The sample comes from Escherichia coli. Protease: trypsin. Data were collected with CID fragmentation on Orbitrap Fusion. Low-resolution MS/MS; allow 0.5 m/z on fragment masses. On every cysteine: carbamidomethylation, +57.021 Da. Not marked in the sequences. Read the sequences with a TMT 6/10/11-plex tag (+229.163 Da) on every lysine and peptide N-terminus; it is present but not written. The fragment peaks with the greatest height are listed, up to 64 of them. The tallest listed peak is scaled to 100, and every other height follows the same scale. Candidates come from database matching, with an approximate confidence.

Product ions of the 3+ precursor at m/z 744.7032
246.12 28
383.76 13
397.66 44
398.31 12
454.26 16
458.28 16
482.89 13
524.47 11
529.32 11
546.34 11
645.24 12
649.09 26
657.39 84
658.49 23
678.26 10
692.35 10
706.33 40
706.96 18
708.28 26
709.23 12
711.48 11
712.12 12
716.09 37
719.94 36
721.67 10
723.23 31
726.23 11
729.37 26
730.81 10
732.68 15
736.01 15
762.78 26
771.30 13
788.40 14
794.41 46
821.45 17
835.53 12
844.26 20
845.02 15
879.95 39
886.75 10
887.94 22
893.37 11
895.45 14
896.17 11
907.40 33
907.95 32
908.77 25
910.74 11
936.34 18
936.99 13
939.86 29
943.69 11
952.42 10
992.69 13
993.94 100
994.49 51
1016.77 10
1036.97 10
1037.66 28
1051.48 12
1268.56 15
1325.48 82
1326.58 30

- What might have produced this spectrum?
  IDAQHIGGCDDLYALDAR 0.99

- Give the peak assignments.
  246.12  y_2 +AR
708.28  y_6
821.45  y_7 +L
1051.48  y_9 +DD
1268.56  y_11 +GC
1325.48  y_12 +G
719.94  y_13++ +I
788.40  y_14++ +H
887.94  y_16++ +AQ
458.28  b_2 +ID
529.32  b_3 +A
657.39  b_4 +Q
794.41  b_5 +H
397.66  b_5++
907.40  b_6 +I
454.26  b_6++
482.89  b_7++ +G
649.09  b_10++ +GCD
706.33  b_11++ +D
762.78  b_12++ +L
879.95  b_14++ +YA
993.94  b_16++ +LD
835.53  b_13-H2O++
658.49  b_4 isotope
709.23  y_6 isotope
1326.58  y_12 isotope